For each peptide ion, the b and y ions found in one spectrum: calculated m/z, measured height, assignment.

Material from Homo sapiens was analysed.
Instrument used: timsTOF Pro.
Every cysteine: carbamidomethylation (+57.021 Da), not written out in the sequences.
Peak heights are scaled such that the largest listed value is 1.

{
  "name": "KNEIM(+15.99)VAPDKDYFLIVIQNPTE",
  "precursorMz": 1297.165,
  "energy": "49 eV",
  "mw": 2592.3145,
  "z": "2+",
  "moz": [346.161,460.204,588.262,701.346,731.376,800.415,802.413,1014.492],
  "height": [1.000,0.852,0.729,0.892,0.608,0.419,0.500,0.432],
  "assignment": ["y3","y4","y5","y6","b6","y7","b7","b9"]
}

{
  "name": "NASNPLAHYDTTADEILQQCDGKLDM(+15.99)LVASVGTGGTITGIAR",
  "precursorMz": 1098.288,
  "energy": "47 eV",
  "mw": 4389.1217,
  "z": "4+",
  "moz": [246.156,416.262,517.309,551.814,630.393,668.336,678.813,680.383,731.441,736.326,788.462,800.847,845.484,857.389,913.931,946.532,977.961,1003.553,1041.990,1102.621,1154.585,1189.654,1218.615,1260.691,1272.077,1282.644,1328.619,1356.618,1359.759,1386.132,1459.650],
  "height": [0.745,0.181,0.429,0.389,0.570,0.289,0.550,0.517,0.389,0.503,0.658,0.745,0.805,0.248,0.523,0.329,0.416,1.000,0.383,0.215,0.148,0.262,0.376,0.141,0.081,0.067,0.376,0.477,0.282,0.067,0.302],
  "assignment": ["y2","y4","y5","y12++","y6","b7","b13++","y15++","y7","b14++","y8","b15++","y9","b16++","b17++","y10","b18++","y11","b19++","y12","y23++","y13","y24++","y14","b23++","y25++","b24++","b13","y15","b25++","b26++"]
}

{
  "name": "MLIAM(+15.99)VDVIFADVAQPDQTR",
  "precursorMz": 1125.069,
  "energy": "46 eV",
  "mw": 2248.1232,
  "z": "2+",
  "moz": [358.216,404.225,576.288,616.305,675.357,744.363,815.401,889.452,1002.536,1029.496,1100.533,1247.601,1360.686,1434.737,1459.754],
  "height": [1.000,0.422,0.422,0.413,0.862,0.220,0.569,0.789,0.605,0.422,0.569,0.605,0.395,0.275,0.101],
  "assignment": ["b3","y3","b5","y5","b6","y6","y7","b8","b9","y9","y10","y11","y12","b13","y13"]
}

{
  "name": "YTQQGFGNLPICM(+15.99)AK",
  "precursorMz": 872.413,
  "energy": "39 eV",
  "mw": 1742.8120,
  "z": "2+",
  "moz": [521.235,525.216,578.257,725.325,735.353,848.437,1009.474,1019.501,1166.570,1223.591,1351.650],
  "height": [0.247,0.247,1.000,0.424,0.553,0.588,0.259,0.306,0.118,0.471,0.141],
  "assignment": ["b4","y4","b5","b6","y6","y7","b9","y9","y10","y11","y12"]
}

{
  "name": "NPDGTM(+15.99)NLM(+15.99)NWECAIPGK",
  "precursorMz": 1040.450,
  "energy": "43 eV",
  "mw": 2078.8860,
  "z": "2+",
  "moz": [301.187,384.151,414.271,485.199,485.308,645.339,746.277,774.381,859.361,960.461,1006.397,1306.519],
  "height": [0.991,1.000,0.673,0.845,0.236,0.118,0.255,0.400,0.646,0.400,0.255,0.409],
  "assignment": ["y3","b4","y4","b5","y5","y6","b7","y7","b8","y8","b9","b11"]
}

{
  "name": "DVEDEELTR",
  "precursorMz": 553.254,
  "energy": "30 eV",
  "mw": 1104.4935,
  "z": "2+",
  "moz": [215.103,276.167,344.145,389.251,459.172,518.293,588.215,647.336,762.363,891.405,931.389,990.474],
  "height": [0.375,0.267,0.650,1.000,0.450,0.683,0.450,0.425,0.533,0.767,0.500,0.200],
  "assignment": ["b2","y2","b3","y3","b4","y4","b5","y5","y6","y7","b8","y8"]
}